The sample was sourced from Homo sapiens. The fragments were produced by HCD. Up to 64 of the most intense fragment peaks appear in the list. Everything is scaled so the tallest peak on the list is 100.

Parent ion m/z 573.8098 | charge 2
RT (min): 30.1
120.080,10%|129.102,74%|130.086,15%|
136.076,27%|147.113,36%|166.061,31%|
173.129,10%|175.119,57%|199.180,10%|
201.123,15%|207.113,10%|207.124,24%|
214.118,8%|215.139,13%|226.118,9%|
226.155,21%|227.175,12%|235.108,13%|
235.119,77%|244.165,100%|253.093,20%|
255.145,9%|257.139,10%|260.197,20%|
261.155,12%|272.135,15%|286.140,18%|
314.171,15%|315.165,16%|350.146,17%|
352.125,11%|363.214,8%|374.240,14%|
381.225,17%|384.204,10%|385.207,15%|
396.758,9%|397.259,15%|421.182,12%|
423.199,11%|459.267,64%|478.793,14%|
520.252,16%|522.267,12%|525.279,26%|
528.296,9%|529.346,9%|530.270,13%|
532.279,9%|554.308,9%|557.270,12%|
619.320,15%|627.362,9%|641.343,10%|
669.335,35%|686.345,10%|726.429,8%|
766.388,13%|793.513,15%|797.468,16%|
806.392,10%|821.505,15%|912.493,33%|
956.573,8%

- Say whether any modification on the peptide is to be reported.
  None to report.

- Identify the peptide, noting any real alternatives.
  PHDAVVFHPK
Estimated probability: 0.99
Also possible: -

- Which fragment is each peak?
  {"imm(F)": 120.080, "y1-H2O": 129.102, "y1-NH3": 130.086, "y1": 147.113, "a2": 207.124, "y2-H2O": 226.155, "b2": 235.119, "y2": 244.165, "int. DAV": 286.140, "b3": 350.146, "y3-H2O": 363.214, "y3": 381.225, "int. VFH": 384.204, "int. DAVV": 385.207, "b4": 421.182, "int. HDAV": 423.199, "b5": 520.252, "y9²⁺": 525.279, "y4": 528.296, "b6": 619.320, "y5": 627.362, "y6": 726.429, "b7": 766.388, "y7": 797.468, "y8": 912.493}

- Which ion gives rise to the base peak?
  You are looking at y2 at m/z 244.165, which corresponds to the last 2 residues (PK), charge 1+.

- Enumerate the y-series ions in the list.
  y1, y2, y3, y4, y5, y6, y7, y8 and y9.

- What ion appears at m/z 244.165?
  m/z 244.165 is labelled y2, which refers to the last 2 residues (PK), charge 1+.

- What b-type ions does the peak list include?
  b2, b3, b4, b5, b6 and b7.